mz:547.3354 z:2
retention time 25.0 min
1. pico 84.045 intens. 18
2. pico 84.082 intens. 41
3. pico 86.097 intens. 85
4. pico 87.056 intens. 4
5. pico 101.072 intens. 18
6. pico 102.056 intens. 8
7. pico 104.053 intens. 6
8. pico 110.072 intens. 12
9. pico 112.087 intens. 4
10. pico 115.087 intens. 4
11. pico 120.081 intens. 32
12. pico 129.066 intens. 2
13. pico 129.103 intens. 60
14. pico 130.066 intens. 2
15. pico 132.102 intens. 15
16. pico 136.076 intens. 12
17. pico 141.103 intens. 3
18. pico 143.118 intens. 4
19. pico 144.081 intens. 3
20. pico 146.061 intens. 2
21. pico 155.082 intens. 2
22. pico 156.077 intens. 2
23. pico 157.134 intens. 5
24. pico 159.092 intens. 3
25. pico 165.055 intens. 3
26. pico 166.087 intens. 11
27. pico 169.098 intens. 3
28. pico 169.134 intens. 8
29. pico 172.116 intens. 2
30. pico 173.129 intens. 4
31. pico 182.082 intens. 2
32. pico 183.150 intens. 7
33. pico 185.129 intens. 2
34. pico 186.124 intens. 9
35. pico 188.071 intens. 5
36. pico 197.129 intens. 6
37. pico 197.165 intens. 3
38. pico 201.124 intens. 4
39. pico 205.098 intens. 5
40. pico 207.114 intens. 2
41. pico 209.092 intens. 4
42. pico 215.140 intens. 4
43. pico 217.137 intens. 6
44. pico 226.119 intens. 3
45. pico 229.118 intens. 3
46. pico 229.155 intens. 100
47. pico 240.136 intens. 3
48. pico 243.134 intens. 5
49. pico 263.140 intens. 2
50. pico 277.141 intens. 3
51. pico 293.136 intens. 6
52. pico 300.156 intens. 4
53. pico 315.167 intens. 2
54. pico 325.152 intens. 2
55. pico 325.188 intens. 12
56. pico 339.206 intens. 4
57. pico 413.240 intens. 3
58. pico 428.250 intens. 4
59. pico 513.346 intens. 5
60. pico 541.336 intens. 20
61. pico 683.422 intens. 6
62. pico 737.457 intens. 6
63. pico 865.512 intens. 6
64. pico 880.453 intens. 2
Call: KGELLPVQPL (prob. 99%)
Mods: none
Error: +1.8 ppm
Explained intensity: 56%
Bonds covered: 7 of 9
Organism: Nitrospira moscoviensis
Precursor neutral mass: 1092.656 Da
Peak labels: 132.102 y1, 229.155 y2, 186.124 b2, 315.167 b3, 428.250 b4, 541.336 b5, 737.457 b7, 865.512 b8, 339.206 y3-H2O, 169.098 b2-NH3, 300.156 int(GEL), 325.188 int(PVQ), 413.240 int(GELL), 84.045 immonium E-H2O, 84.082 immonium K-NH3, 86.097 immonium L/I, 101.072 immonium Q, 102.056 immonium E

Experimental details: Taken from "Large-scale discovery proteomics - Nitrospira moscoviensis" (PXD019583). Organism of origin: Nitrospira moscoviensis. The sample: strain: M-1; genome: NZ_CP011801.1; material: cells; medium: NOB mineral salts medium with nitrite; setting: membrane bioreactor, steady state; extract: membrane protein fraction (DDM solubilised). Enzyme: chymotrypsin. Which instrument? Q Exactive.